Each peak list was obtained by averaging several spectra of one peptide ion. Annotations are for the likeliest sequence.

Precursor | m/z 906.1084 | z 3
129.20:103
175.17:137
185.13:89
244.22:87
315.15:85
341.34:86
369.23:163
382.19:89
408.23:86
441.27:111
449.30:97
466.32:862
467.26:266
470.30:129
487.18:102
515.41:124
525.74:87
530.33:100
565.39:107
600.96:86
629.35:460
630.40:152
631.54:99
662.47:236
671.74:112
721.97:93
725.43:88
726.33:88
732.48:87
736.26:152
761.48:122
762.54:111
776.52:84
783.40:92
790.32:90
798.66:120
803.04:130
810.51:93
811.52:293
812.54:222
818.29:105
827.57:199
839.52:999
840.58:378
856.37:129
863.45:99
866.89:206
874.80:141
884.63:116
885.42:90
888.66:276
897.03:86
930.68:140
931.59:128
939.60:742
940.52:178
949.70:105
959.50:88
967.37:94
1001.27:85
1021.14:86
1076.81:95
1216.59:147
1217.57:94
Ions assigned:
175.17,y1
369.23,y3
185.13,y3++
466.32,y4
565.39,y5
662.47,y6
776.52,y7
863.45,y8
939.60,y18++
244.22,b2
515.41,b5
629.35,b6
315.15,b6++
839.52,b8
1076.81,b21++
449.30,y4-NH3
959.50,y9-H2O
129.20,a1
811.52,a8
467.26,y4 isotope
630.40,b6 isotope
840.58,b8 isotope
Best match: RSTAVNPLPPMDSSGDNNSNPVPPPR, high, 90%
PTMs: none
Monoisotopic mass: 2715.3035 Da
Intensity explained: 54%
Bonds covered: 11 of 25

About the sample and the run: Sample: Zea mays. These are HCD spectra. Expect fragment mass errors of up to 0.5 m/z.